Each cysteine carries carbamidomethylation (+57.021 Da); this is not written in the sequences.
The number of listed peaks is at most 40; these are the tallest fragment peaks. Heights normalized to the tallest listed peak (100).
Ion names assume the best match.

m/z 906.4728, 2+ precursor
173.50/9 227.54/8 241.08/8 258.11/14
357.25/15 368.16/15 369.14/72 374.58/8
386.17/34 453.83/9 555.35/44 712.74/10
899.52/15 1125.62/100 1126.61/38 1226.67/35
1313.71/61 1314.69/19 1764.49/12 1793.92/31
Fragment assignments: b2-17 241.08, b2 258.11, y3 357.25, b3-18 368.16, b3-17 369.14, b3 386.17, y5 555.35, y9 899.52, y11 1125.62, y12 1226.67, y13 1313.71
Possible sequences:
1. QEQISTPESSGLPTPIK	confident
Elemental formula: C78H130N20O29
Theoretical neutral mass: 1810.9313 Da
Precursor mass error: -0.1 ppm
Intensity explained: 74%
Cleavages seen: 8 of 16
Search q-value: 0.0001
Protein: Zinc finger protein 37-like isoform X1 (LOC113508895, A0A7E5X561)
Position in protein: 78-94
Taxon: Trichoplusia ni
Order not shown by the fragments: Q1-E2, P7-E8, S9-L12, P13-T14, P15-K17

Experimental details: Species in the dataset: Spodoptera frugiperda and Trichoplusia ni. Recorded for this sample: strain: High Five; material: cells; extract: tryptic peptides, high pH reversed-phase prefractionated; method: MaxQuant Andromeda peak list, HCD FTMS. The proteins had been digested by trypsin. Multiply charged fragments may be listed at their singly charged m/z, since the data were charge-deconvoluted.